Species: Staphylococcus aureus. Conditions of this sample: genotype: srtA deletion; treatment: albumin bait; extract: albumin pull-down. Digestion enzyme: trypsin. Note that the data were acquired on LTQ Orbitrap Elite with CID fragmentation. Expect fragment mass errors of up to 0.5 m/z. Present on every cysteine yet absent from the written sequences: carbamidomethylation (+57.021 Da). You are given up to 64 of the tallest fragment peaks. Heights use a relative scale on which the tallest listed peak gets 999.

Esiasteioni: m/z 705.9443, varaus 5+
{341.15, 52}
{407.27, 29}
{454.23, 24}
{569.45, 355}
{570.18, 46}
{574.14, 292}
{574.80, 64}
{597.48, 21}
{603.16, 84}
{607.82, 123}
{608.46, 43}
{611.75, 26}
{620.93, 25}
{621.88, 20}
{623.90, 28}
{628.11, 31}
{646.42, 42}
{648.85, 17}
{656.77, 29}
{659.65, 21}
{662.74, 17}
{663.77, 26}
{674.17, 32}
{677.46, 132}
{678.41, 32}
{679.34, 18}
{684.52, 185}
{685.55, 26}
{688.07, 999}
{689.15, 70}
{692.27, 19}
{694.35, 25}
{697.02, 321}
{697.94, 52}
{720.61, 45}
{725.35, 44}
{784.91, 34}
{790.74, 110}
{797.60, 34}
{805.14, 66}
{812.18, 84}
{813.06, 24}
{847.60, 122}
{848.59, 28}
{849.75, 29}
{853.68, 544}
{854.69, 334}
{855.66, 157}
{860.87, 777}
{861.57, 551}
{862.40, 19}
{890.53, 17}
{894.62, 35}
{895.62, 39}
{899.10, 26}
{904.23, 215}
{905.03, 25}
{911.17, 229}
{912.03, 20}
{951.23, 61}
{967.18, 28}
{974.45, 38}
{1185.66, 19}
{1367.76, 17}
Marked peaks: nothing assigned
Ranking: no peptide assigned
Neutral mass: 3524.685 Da